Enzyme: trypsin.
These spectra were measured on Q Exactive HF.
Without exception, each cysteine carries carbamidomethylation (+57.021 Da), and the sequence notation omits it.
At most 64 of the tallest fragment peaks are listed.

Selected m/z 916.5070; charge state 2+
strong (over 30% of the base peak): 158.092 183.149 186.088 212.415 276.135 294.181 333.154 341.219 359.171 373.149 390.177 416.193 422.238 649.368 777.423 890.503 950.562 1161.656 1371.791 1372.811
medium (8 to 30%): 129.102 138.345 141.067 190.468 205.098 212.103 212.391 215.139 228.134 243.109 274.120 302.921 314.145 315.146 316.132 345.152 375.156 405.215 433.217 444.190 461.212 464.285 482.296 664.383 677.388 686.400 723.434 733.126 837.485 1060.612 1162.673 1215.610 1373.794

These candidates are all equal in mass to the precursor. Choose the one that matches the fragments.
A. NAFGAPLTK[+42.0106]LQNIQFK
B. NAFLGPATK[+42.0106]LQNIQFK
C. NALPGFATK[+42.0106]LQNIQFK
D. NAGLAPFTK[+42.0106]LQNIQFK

Chosen: A (NAFGAPLTK[+42.0106]LQNIQFK). Matched fragment ions of the b and y series: 13 for A, 9 for B, 8 for C and 9 for D.

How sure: 0.99
Fragment assignments:
1371.791,y11
333.154,b3
186.088,b2
1161.656,y9
649.368,y5
158.092,a2
890.503,y7
390.177,b4
777.423,y6
294.181,y2
276.135,internal QF
373.149,b4-NH3
422.238,y3
482.296,internal PLTK[+42.0106]
205.098,internal FG
316.132,b3-NH3
723.434,internal PLTK[+42.0106]LQ
686.400,y11²⁺
444.190,b5-NH3
315.146,b3-H2O
129.102,y1-H2O
461.212,b5
1060.612,y8
433.217,a5
677.388,y11-H2O²⁺
243.109,internal QN
228.134,internal NI
215.139,internal LT
405.215,y3-NH3